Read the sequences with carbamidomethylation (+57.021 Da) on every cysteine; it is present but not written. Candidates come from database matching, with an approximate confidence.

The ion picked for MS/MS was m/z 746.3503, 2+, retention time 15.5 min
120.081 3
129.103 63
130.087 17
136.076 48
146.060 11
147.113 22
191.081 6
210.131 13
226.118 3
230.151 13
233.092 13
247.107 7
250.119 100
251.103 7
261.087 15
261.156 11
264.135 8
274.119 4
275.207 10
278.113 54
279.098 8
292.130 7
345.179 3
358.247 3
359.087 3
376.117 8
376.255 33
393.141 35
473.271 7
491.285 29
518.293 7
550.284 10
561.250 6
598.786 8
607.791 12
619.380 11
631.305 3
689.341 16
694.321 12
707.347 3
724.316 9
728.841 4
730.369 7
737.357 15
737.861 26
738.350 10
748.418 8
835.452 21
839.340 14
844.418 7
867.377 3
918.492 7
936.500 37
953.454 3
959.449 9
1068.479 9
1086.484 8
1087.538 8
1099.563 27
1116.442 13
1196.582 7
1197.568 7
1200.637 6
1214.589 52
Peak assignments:
250.119,a2
129.103,y1-H2O
278.113,b2
1214.589,y10
136.076,imm(Y)
936.500,y8
393.141,b3
376.255,y3
491.285,y4
1099.563,y9
147.113,y1
835.452,y7
130.087,y1-NH3
261.087,b2-NH3
230.151,internal TK
1116.442,b9
619.380,y5
550.284,y9++
275.207,y2
748.418,y6
279.098,internal YD
376.117,b3-NH3
251.103,internal YD-CO
1197.568,y10-NH3
473.271,y4-H2O
918.492,y8-H2O
1196.582,y10-H2O
358.247,y3-H2O
345.179,internal SEK
Candidate peptides:
1) NYDYTSEKN(deam)TKK (0.99)
PTMs: deamidation on N9
Formula: C64H98N16O25
Theoretical neutral mass: 1490.6889 Da
Precursor error: -1.9 ppm
Cleavages seen: 10 of 11
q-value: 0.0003
Protein's organism: Clostridioides difficile
Observed mass: 1490.686 Da
Stretches of unproven order: N1-Y2

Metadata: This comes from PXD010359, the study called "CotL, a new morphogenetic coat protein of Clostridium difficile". The material is from Clostridioides difficile 630. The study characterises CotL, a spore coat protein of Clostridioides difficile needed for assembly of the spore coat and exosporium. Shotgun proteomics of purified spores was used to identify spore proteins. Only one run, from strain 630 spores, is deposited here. The sample: strain: 630; material: spores; extract: total spore proteins, urea 8 M. Cleavage enzyme: trypsin. Instrument: Q Exactive HF; fragmentation: HCD.